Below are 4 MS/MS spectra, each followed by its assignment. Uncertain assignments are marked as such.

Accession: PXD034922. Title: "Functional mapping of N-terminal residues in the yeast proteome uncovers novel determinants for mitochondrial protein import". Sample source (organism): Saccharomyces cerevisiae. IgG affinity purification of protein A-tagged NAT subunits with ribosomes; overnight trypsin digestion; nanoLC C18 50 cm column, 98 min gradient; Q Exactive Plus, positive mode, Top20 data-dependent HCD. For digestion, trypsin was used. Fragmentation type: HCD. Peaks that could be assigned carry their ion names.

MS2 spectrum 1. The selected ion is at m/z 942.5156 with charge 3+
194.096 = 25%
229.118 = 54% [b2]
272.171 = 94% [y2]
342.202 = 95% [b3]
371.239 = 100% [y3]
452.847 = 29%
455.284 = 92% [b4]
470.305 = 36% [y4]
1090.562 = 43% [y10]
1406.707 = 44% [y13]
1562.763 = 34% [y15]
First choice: DLLLLDVAPLSLGVGMQGDMFGIVVPR (very likely)
Modifications: none | Calculated mass: 2824.5231 Da | Cleavages seen: 9 of 26 | Organism: Saccharomyces cerevisiae

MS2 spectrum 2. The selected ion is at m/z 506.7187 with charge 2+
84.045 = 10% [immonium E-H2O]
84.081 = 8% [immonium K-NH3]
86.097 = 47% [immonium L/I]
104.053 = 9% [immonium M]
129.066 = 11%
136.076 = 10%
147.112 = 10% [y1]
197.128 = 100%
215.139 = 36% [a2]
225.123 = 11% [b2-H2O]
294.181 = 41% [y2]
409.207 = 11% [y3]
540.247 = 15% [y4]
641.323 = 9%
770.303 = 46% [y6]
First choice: EIDDMDFK (near certain)
Modifications: none | Calculated mass: 1011.4219 Da | Cleavages seen: 5 of 7 | Organism: Saccharomyces cerevisiae

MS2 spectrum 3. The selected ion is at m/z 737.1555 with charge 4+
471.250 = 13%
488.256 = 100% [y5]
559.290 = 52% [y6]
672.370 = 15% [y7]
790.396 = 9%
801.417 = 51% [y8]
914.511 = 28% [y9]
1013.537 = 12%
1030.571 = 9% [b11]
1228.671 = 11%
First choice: IGSGAPVYLTAVLEYLAAEILELAGNAAR (toss-up)

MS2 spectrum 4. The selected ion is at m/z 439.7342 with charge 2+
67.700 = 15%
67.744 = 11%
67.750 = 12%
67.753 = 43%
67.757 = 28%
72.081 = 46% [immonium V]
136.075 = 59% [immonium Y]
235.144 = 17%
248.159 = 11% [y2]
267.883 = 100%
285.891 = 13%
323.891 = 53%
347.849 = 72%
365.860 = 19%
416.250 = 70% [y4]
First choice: EAYVPATK (long shot)